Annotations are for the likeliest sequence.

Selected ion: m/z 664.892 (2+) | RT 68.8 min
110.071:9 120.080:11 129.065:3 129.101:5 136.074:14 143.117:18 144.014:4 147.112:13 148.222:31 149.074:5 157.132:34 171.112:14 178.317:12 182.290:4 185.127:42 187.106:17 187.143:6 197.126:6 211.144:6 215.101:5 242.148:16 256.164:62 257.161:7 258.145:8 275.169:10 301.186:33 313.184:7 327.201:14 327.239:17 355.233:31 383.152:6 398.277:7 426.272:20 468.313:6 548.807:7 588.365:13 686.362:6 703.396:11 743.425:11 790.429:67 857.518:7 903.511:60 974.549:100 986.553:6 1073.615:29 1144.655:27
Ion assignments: 129.101 (y1-18) | 143.117 (int. AV-28) | 147.112 (y1) | 157.132 (a2) | 171.112 (int. AV) | 185.127 (b2) | 242.148 (int. IQ) | 256.164 (b3) | 257.161 (y2-18) | 258.145 (y2-17) | 275.169 (y2) | 327.239 (a4) | 355.233 (b4) | 398.277 (a5) | 426.272 (b5) | 588.365 (y5) | 686.362 (y6-17) | 703.396 (y6) | 790.429 (y7) | 903.511 (y8) | 974.549 (y9) | 1073.615 (y10) | 1144.655 (y11)
Rank 1: ALAVALSDSLIQK
Estimated probability: 0.99
Formula: C59H105N15O19; Explained intensity: 73%; Measured neutral mass: 1327.769 Da; Cleavage: one end was not made by the enzyme; Order not shown by the fragments: A1-L2, S9-I11

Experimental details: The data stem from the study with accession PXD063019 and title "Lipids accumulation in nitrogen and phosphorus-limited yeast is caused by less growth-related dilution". Species in the dataset: Yarrowia lipolytica and Rhodotorula toruloides. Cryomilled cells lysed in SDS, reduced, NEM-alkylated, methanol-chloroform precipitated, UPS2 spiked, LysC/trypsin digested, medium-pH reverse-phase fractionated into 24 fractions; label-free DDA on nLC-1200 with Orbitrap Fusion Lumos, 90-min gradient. Proteins were proteolysed with trypsin. Precursors were fragmented using HCD.